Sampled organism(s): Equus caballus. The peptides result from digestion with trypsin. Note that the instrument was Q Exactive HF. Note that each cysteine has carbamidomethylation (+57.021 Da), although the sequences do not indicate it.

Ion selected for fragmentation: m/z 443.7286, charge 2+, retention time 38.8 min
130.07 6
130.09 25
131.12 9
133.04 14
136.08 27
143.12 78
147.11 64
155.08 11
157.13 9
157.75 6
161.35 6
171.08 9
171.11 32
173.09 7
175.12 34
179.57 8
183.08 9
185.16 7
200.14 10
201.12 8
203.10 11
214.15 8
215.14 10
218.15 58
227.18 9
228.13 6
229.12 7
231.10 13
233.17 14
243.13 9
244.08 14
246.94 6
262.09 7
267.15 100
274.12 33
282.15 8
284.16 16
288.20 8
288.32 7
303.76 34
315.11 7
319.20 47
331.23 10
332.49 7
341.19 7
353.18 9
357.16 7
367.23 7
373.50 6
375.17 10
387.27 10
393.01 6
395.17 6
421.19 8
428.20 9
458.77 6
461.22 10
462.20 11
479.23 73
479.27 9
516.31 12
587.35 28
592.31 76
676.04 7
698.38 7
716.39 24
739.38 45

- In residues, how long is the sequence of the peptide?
  It has 7 residues.

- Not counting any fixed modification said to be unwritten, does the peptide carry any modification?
  No modification to report.

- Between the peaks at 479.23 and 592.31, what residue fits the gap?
  A gap of 113.08 fits leucine or isoleucine (L/I), residue mass 113.08.

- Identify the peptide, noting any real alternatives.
  * FFICTAK [near certain, 99%]

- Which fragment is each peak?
  130.09 (y1-17), 133.04 (imm(C(cam))), 147.11 (y1), 155.08 (internal-TA-18), 173.09 (internal-TA), 200.14 (y2-18), 201.12 (y2-17), 218.15 (y2), 244.08 (internal-CT-18), 262.09 (internal-CT), 267.15 (a2), 274.12 (internal-IC), 319.20 (y3), 357.16 (internal-ICT-18), 375.17 (internal-ICT), 421.19 (internal-FIC), 461.22 (y4-18), 462.20 (y4-17), 479.23 (y4), 592.31 (y5), 739.38 (y6)

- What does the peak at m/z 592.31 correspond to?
  The identity of the m/z 592.31 peak is y5: the last 5 residues (ICTAK), charge 1+.

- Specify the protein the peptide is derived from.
  Peptidyl-prolyl cis-trans isomerase (PPIA, F6X6A6), residues 112 to 118 (other genes whose proteins hold it: 1).

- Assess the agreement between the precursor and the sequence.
  Error +0.9 ppm vs. calculated m/z 443.7282.

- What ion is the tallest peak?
  m/z 267.15 = a2; the first 2 residues (FF), charge 1+, minus CO.